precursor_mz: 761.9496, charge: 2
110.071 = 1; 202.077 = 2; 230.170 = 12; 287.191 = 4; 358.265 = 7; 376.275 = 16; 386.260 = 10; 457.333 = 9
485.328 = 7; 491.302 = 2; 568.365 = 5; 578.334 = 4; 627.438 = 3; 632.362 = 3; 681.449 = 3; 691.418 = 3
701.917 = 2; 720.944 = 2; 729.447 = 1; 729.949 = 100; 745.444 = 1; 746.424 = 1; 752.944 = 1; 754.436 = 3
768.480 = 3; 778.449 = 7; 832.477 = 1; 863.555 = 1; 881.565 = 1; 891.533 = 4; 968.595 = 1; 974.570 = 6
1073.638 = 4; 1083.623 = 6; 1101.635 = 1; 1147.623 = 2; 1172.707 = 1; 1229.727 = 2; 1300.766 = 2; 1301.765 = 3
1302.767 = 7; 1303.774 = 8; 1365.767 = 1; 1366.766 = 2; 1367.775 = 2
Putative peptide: [TMT6plex]-GVVM[Oxidation]ISLSDK[TMT6plex] - 99%
Modifications: a TMT 6/10/11-plex tag on the N-terminus, oxidation on M4 and a TMT 6/10/11-plex tag on K10 | Formula: C61[13C]8H121N13[15N]2O20S | Mass error: +0.3 ppm | Intensity explained: 83% | Backbone bonds with an ion: 9 of 9 | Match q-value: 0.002 | Measured neutral mass: 1521.885 Da | Order not shown by the fragments: none
Annotation:
376.275  y(1)
491.302  y(2)
578.334  y(3)
691.418  y(4)
778.449  y(5)
891.533  y(6)
287.191  b(1)
386.260  b(2)
485.328  b(3)
632.362  b(4)
745.444  b(5)
832.477  b(6)
1147.623  b(9)
974.570  y(7)-CH4SO
1073.638  y(8)-CH4SO
1172.707  y(9)-CH4SO
568.365  b(4)-CH4SO
681.449  b(5)-CH4SO
768.480  b(6)-CH4SO
881.565  b(7)-CH4SO
968.595  b(8)-CH4SO
1083.623  b(9)-CH4SO
358.265  a(2)
457.333  a(3)
729.949  precursor-CH4SO^2
752.944  precursor-H2O^2
230.170  intact tag

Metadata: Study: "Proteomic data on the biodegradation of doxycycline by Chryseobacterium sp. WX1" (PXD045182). The sample analysed here came from Chryseobacterium sp. P567. Recorded for this sample: strain: WX1; material: cells; time: 24 h; medium: doxycycline degradation medium. Proteolytic enzyme: trypsin. Data were collected with HCD fragmentation on Orbitrap Exploris 480.